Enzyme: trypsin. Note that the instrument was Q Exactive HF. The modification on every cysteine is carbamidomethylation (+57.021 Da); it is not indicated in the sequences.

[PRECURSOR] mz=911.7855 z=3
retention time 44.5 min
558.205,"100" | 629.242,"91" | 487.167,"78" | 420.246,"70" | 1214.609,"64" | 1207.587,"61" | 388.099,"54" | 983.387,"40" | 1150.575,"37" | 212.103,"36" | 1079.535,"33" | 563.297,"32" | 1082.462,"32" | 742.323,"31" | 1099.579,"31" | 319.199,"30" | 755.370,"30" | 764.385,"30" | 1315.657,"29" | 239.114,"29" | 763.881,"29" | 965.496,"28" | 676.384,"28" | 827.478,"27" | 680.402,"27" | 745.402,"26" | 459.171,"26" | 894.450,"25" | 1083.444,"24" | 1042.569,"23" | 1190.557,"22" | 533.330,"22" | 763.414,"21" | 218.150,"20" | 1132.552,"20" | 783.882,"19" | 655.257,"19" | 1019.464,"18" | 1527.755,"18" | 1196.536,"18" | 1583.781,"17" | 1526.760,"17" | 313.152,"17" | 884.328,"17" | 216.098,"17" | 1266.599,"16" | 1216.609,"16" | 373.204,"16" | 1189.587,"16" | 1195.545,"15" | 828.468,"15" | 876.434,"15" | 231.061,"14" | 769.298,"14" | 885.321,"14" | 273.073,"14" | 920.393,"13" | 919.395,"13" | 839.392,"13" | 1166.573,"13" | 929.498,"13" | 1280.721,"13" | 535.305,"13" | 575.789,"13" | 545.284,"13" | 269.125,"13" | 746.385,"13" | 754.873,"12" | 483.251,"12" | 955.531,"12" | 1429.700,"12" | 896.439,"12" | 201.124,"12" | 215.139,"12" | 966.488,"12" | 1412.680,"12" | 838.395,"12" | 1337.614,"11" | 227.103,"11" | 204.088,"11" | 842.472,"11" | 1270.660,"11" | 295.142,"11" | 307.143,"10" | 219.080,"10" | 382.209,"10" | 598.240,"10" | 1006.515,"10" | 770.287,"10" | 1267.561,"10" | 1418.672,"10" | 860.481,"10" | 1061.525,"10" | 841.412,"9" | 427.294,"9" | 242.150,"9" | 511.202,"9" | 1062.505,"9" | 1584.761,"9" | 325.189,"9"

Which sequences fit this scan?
{"HTGPGILSMANAGPNTN[Deamidated]GSQFFITTAK": "secure, 99%"}

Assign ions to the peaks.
{"y2-NH3+": 201.12, "int. PN": 212.10, "int. IT": 215.14, "int. NT": 216.10, "y2+": 218.15, "int. SM": 219.08, "b2+": 239.11, "int. GPN": 269.13, "int. PNT-H2O": 295.14, "int. PNT": 313.15, "y3+": 319.20, "int. GPGI": 325.19, "b8-H2O++": 373.20, "b8++": 382.21, "y4+": 420.25, "b10++": 483.25, "y5+": 533.33, "a6+": 535.31, "b6-H2O+": 545.28, "b6+": 563.30, "b12++": 575.79, "b7+": 676.38, "y6+": 680.40, "b8-H2O+": 745.40, "y14-H2O++": 754.87, "y14-NH3++": 755.37, "b8+": 763.41, "y14++": 763.88, "y14++ isotope": 764.39, "y15-NH3++": 783.88, "y7+": 827.48, "b9-H2O+": 876.43, "b9+": 894.45, "y8+": 955.53, "b10+": 965.50, "y9+": 1042.57, "b11-H2O+": 1061.53, "b11-NH3+": 1062.51, "b11+": 1079.54, "y10+": 1099.58, "b12-H2O+": 1132.55, "b12+": 1150.58, "b13-H2O+": 1189.59, "b13-NH3+": 1190.56, "b13+": 1207.59, "y11+": 1214.61, "y12+": 1315.66, "y13-NH3+": 1412.68, "b15+": 1418.67, "y13+": 1429.70, "y14+": 1526.76, "y14+ isotope": 1527.76, "y15+": 1583.78}